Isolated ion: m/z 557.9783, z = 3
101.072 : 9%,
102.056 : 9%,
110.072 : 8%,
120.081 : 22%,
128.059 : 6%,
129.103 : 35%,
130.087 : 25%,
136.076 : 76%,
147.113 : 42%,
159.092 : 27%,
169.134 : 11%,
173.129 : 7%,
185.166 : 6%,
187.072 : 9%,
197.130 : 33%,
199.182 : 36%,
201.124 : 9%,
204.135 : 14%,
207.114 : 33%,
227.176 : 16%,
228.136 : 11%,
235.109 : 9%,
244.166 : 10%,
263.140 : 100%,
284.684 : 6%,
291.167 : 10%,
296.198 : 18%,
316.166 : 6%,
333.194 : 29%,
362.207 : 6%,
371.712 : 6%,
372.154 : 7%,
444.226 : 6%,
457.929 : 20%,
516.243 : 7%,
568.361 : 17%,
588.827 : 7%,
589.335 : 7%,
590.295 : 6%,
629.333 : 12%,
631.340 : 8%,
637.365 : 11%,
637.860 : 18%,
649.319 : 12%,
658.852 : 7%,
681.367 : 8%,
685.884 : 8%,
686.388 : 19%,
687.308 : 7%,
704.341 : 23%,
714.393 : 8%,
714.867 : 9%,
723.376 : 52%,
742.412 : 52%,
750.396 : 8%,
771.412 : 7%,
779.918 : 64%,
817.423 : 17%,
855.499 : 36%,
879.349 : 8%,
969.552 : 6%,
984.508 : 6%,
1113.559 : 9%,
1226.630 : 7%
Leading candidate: ILERTEILNQEWK
Probability: 99%
Modifications: none
Monoisotopic mass: 1670.8992 Da
Intensity explained: 48%
From protein: Histone-lysine N-methyltransferase EZH2 (EZH2, Q15910)
Interpreted peaks:
101.072 : 9% "imm. Q",
102.056 : 9% "imm. E",
110.072 : 8% "none",
120.081 : 22% "none",
128.059 : 6% "none",
129.103 : 35% "y1-H2O+",
130.087 : 25% "y1-NH3+",
136.076 : 76% "none",
147.113 : 42% "y1+",
159.092 : 27% "imm. W",
169.134 : 11% "none",
173.129 : 7% "none",
185.166 : 6% "none",
187.072 : 9% "none",
197.130 : 33% "none",
199.182 : 36% "a2+",
201.124 : 9% "none",
204.135 : 14% "none",
207.114 : 33% "none",
227.176 : 16% "b2+",
228.136 : 11% "internal-LN",
235.109 : 9% "none",
244.166 : 10% "none",
263.140 : 100% "none",
284.684 : 6% "none",
291.167 : 10% "none",
296.198 : 18% "none",
316.166 : 6% "y2-NH3+",
333.194 : 29% "y2+",
362.207 : 6% "none",
371.712 : 6% "b6++",
372.154 : 7% "internal-NQE",
444.226 : 6% "y3-H2O+",
457.929 : 20% "none",
516.243 : 7% "internal-ERTE",
568.361 : 17% "none",
588.827 : 7% "none",
589.335 : 7% "none",
590.295 : 6% "y4+",
629.333 : 12% "none",
631.340 : 8% "none",
637.365 : 11% "none",
637.860 : 18% "none",
649.319 : 12% "none",
658.852 : 7% "y10++",
681.367 : 8% "none",
685.884 : 8% "none",
686.388 : 19% "none",
687.308 : 7% "y5-NH3+",
704.341 : 23% "y5+",
714.393 : 8% "none",
714.867 : 9% "y11-NH3++",
723.376 : 52% "y11++",
742.412 : 52% "b6+",
750.396 : 8% "none",
771.412 : 7% "y12-NH3++",
779.918 : 64% "y12++",
817.423 : 17% "y6+",
855.499 : 36% "b7+",
879.349 : 8% "none",
969.552 : 6% "none",
984.508 : 6% "none",
1113.559 : 9% "none",
1226.630 : 7% "none"

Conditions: Organism of origin: Homo sapiens. The sample: method: Q Exactive, LC-MS/MS. Proteins were proteolysed with trypsin. Precursors were fragmented using HCD.